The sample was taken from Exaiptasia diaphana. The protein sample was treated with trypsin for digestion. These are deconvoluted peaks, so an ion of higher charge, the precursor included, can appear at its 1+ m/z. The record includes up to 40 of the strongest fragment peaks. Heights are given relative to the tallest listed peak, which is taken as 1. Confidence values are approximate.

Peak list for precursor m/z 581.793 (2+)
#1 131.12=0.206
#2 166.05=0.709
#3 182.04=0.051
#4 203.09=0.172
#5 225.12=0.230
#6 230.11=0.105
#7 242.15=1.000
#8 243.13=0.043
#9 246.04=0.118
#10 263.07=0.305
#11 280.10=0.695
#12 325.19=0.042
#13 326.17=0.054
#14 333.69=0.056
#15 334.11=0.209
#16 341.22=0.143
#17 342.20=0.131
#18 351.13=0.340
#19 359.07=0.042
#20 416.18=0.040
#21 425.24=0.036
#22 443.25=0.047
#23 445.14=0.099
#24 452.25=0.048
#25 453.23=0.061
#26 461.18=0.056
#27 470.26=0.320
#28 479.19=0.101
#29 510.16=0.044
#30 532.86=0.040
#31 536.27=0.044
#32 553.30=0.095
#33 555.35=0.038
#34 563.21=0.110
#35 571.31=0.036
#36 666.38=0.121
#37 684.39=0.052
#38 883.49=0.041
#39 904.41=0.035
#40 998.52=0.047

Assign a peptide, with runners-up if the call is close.
1. LQVELTQANM(+15.99)	0.99

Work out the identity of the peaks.
y1: 166.05
b2-NH3: 225.12
int(TQ): 230.11
b2: 242.15
int(EL): 243.13
y2-NH3: 263.07
y2: 280.10
y3-NH3: 334.11
b3: 341.22
int(VEL): 342.20
y3: 351.13
int(VELT): 443.25
b4-H2O: 452.25
b4-NH3: 453.23
y4-H2O: 461.18
b4: 470.26
y4: 479.19
y5-NH3: 563.21
b6-H2O: 666.38
b6: 684.39
b8: 883.49
y8-NH3: 904.41